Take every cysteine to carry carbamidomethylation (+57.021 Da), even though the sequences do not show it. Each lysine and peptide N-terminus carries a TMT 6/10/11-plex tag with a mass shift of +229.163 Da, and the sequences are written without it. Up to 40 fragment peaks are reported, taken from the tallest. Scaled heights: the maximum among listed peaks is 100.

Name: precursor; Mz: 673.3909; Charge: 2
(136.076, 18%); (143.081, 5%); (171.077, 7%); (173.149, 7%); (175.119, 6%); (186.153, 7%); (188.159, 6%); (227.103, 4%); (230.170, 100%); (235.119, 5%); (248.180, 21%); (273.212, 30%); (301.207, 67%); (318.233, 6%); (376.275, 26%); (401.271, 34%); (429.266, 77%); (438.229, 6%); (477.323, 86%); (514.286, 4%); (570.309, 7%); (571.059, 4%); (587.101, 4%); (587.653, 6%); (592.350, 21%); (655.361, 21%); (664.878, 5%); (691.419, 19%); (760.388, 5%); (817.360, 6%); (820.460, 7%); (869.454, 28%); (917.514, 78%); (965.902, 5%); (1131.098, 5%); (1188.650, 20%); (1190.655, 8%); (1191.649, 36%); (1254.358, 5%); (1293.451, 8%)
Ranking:
  AQPEVDTK, secure, 99%
Theoretical neutral mass: 1344.7655 Da; Mass error: +1.3 ppm; Intensity explained: 74%; Bonds covered: 7 of 7; Species: Homo sapiens; Neutral mass: 1344.767 Da; Order not shown by the fragments: none
Fragment assignments: 227.103 -> internal-PE | 230.170 -> cleaved tag | 273.212 -> a(1)+ | 301.207 -> b(1)+ | 376.275 -> y(1)+ | 401.271 -> a(2)+ | 429.266 -> b(2)+ | 477.323 -> y(2)+ | 514.286 -> y(7)-H2O++ | 592.350 -> y(3)+ | 655.361 -> b(4)+ | 664.878 -> precursor-NH3++ | 691.419 -> y(4)+ | 820.460 -> y(5)+ | 869.454 -> b(6)+ | 917.514 -> y(6)+

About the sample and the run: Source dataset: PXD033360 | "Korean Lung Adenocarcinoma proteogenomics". Material from Homo sapiens was analysed. Recorded for this sample: material: lung tissue; clinical group: never-smoker lung adenocarcinoma without EGFR or ALK alteration; extract: tryptic peptides, high-pH reversed-phase fraction, global proteome; fraction: 24. The digesting enzyme was trypsin. Instrument used: Q Exactive. Fragmentation used: HCD.